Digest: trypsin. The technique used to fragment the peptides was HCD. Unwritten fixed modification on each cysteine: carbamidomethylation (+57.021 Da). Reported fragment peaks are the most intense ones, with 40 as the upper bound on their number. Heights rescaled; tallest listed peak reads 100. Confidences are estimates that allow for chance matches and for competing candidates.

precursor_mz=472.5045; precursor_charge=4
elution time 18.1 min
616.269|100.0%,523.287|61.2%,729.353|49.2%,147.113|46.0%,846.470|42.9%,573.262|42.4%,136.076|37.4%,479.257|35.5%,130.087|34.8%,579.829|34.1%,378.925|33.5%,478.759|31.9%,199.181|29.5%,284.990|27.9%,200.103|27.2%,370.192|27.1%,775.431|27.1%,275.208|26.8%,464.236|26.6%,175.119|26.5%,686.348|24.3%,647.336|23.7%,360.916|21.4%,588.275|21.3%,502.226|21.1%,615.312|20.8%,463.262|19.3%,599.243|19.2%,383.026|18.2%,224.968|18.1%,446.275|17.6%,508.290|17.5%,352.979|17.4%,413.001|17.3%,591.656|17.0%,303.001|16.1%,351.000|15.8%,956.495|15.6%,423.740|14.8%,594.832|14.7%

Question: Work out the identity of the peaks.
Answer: y(1)-NH3 = 130.087, y(1) = 147.113, int(AQ) = 200.103, y(2) = 275.208, y(7)^2+ = 423.740, y(8)-H2O^2+ = 478.759, y(8)-NH3^2+ = 479.257, int(SREE) = 502.226, y(9)^2+ = 523.287, y(10)^2+ = 579.829, a(5) = 588.275, y(15)^3+ = 591.656, b(5)-NH3 = 599.243, b(5) = 616.269, y(5) = 647.336, b(6) = 729.353, y(6) = 775.431, y(7) = 846.470

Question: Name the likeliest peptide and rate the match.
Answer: (carb)-ASREEILAQAKENEKK
P(correct): 0.99

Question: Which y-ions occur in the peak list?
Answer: y1, y2, y5, y6, y7, y9, y10 and y15.

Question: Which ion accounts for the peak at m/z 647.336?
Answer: The m/z 647.336 peak is y(5), meaning the last 5 residues (ENEKK), charge 1+.